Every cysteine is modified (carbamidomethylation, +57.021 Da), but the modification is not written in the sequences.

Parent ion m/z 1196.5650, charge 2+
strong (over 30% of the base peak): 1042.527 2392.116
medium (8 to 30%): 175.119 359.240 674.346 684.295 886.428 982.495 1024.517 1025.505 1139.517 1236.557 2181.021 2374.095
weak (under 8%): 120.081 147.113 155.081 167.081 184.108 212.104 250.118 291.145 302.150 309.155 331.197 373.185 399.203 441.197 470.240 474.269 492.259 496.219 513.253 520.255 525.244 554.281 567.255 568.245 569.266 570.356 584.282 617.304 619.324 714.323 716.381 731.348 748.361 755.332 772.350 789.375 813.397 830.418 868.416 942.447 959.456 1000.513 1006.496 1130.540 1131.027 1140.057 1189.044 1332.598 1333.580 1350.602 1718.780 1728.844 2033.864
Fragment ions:
| m/z | ion |
|---|---|
| 175.119 | y1+ +R |
| 359.240 | y3+ +AI |
| 474.269 | y4+ +D |
| 674.346 | y6+ +AE |
| 789.375 | y7+ +D |
| 1042.527 | y9+ +PR |
| 2181.021 | y19+ |
| 212.104 | b2+ +NP |
| 309.155 | b3+ +P |
| 584.282 | b6+ +GFA |
| 731.348 | b7+ +F |
| 830.418 | b8+ +V |
| 959.456 | b9+ +E |
| 1350.602 | b12+ +FED |
| 1718.780 | b15+ +PRD |
| 2033.864 | b18+ +AED |
| 772.350 | y7-NH3+ |
| 1024.517 | y9-H2O+ |
| 1025.505 | y9-NH3+ |
| 1130.540 | y20-H2O++ |
| 1131.027 | y20-NH3++ |
| 291.145 | b3-H2O+ |
| 496.219 | b5-NH3+ |
| 567.255 | b6-NH3+ |
| 714.323 | b7-NH3+ |
| 813.397 | b8-NH3+ |
| 942.447 | b9-NH3+ |
| 1332.598 | b12-H2O+ |
| 1333.580 | b12-NH3+ |
| 184.108 | a2+ |
| 2392.116 | p+ |
| 155.081 | int PG |
| 302.150 | int PGF |
| 373.185 | int PGFA |
| 399.203 | int PPGF |
| 470.240 | int PPGFA |
| 520.255 | int PGFAF |
| 569.266 | int PRDAE |
| 617.304 | int PPGFAF |
| 619.324 | int PGFAFV |
| 684.295 | int PRDAED |
| 120.081 | immonium F |
What it could be:
1. NPPGFAFVEFEDPRDAEDAIR	very high
Modifications: none | Precursor error: +1.0 ppm | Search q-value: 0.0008 | Neutral mass: 2391.115 Da

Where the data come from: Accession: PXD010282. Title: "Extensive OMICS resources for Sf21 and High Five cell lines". Organisms in this study: Spodoptera frugiperda and Trichoplusia ni. Experimental condition: strain: Sf21; material: cells; extract: tryptic peptides, high pH reversed-phase prefractionated; method: MaxQuant Andromeda peak list, HCD FTMS. Peptides were generated by digestion with trypsin. Charge deconvolution was applied to those fragments whose charge was readable.